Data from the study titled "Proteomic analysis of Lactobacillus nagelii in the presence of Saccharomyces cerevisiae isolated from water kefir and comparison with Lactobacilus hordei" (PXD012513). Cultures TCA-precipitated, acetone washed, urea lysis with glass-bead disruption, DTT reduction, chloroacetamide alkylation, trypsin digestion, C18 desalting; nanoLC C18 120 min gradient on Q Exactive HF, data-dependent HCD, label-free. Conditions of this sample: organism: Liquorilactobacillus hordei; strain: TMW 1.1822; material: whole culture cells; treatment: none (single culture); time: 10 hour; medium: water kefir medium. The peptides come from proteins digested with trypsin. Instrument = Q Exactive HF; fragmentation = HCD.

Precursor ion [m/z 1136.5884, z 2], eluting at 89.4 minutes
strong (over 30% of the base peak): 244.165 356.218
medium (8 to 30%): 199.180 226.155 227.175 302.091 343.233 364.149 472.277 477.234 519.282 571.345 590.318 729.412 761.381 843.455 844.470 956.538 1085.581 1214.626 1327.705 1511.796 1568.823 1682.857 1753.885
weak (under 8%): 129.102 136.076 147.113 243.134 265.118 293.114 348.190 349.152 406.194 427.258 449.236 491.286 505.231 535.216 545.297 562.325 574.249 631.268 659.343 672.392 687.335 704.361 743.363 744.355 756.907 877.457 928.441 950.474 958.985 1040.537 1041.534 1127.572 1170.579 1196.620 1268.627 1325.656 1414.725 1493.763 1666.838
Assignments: 147.113 -> y1 +K, 244.165 -> y2 +P, 343.233 -> y3 +V, 472.277 -> y4 +E, 571.345 -> y5 +V, 672.392 -> y6 +T, 729.412 -> y7 +G, 843.455 -> y8 +N, 956.538 -> y9 +I, 1085.581 -> y10 +E, 1214.626 -> y11 +E, 1327.705 -> y12 +L, 1511.796 -> y14 +PS, 1568.823 -> y15 +G, 1682.857 -> y16 +N, 1753.885 -> y17 +A, 877.457 -> y17(2+), 958.985 -> y18(2+) +Y, 227.175 -> b2 +LI, 356.218 -> b3 +E, 519.282 -> b4 +Y, 590.318 -> b5 +A, 704.361 -> b6 +N, 761.381 -> b7 +G, 129.102 -> y1-18, 226.155 -> y2-18, 1196.620 -> y11-18, 950.474 -> y18-17(2+), 687.335 -> b6-17, 744.355 -> b7-17, 928.441 -> b9-17, 1040.537 -> b10-18, 1041.534 -> b10-17, 199.180 -> a2, 491.286 -> a4, 562.325 -> a5, 243.134 -> int IE, 265.118 -> int EY-28, 293.114 -> int EY, 349.152 -> int YAN, 364.149 -> int EYA, 406.194 -> int IEY, 477.234 -> int IEYA, 136.076 -> imm Y
Possible peptides:
* LIEYANGPSLEEINGTVEVPK (99%)
Mods: none | Molecular formula: C101H162N24O35 | Monoisotopic mass: 2271.1634 Da | Share of listed intensity explained: 89% | Cleavages seen: 18 of 20 | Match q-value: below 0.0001 | Protein match: Divalent metal cation transporter (BSQ49_10330, A0A3S6QR63) | Protein positions: 13-33 | Species: Liquorilactobacillus hordei | Neutral mass: 2271.162 Da